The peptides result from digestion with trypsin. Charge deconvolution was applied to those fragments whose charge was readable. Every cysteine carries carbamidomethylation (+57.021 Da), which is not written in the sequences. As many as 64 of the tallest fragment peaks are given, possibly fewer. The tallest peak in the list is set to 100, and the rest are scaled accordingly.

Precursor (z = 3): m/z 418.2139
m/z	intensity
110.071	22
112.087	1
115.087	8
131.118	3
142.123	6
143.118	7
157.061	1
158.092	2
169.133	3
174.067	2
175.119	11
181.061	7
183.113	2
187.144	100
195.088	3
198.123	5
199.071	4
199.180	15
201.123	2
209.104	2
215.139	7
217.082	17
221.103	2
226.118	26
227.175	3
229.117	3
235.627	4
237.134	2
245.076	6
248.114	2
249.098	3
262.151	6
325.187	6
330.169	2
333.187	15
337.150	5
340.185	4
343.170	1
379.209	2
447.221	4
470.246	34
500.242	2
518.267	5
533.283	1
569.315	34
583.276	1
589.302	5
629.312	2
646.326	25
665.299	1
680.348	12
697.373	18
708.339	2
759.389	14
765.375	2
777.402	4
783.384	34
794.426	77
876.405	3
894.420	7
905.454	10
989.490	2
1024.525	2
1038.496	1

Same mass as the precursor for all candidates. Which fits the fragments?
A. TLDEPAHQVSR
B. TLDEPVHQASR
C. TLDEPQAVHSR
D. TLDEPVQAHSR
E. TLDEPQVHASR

Answer: E (TLDEPQVHASR). Matched b and y ions per candidate: 7 for A, 8 for B, 8 for C, 10 for D and 12 for E.

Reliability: 0.99
Annotation: 110.071 (H immonium), 112.087 (R-NH3 immonium), 158.092 (y1-NH3), 175.119 (y1), 187.144 (a2), 198.123 (internal-PQ-CO), 201.123 (internal-LD-CO), 209.104 (internal-HA), 215.139 (b2), 217.082 (internal-DE-CO), 226.118 (internal-PQ), 229.117 (internal-LD), 235.627 (y4 2+), 237.134 (internal-VH), 245.076 (internal-DE), 262.151 (y2), 325.187 (internal-PQV), 330.169 (b3), 333.187 (y3), 340.185 (y6-H2O 2+), 470.246 (y4), 533.283 (internal-PQVHA), 569.315 (y5), 680.348 (y6-NH3), 697.373 (y6), 765.375 (b7-H2O), 777.402 (y7-NH3), 783.384 (b7), 794.426 (y7), 905.454 (y8-H2O), 1038.496 (y9)